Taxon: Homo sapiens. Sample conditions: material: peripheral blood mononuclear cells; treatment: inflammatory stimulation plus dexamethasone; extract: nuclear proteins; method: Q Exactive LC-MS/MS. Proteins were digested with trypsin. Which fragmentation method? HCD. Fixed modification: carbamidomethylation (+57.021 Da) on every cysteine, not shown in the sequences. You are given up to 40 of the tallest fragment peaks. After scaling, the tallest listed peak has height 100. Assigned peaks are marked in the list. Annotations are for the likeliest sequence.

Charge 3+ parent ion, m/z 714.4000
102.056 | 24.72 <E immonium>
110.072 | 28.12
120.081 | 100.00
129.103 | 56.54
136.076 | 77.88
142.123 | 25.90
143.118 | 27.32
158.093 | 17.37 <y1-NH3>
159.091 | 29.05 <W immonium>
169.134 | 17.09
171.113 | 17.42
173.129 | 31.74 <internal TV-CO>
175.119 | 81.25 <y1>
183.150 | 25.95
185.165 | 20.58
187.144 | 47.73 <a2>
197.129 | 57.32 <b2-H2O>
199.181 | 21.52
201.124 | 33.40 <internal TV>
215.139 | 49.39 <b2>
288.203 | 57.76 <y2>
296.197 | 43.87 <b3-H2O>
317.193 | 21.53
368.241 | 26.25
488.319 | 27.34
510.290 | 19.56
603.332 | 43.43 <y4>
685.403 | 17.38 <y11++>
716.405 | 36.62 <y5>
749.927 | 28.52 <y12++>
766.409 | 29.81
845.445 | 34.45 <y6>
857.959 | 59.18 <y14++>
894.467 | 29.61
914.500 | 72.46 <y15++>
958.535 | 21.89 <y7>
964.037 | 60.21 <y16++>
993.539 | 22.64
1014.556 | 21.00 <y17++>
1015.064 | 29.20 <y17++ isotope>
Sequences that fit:
#1 LTVLSEERAALLELWELR	90%
Modified residues: none | Formula: C97H161N25O29 | Calculated mass: 2140.1892 Da | Explained intensity: 60% | Backbone bonds with an ion: 12 of 17 | From protein: Spectrin alpha chain, non-erythrocytic 1 (SPTAN1, Q13813) | Protein positions: 442-459 | Observed mass: 2140.178 Da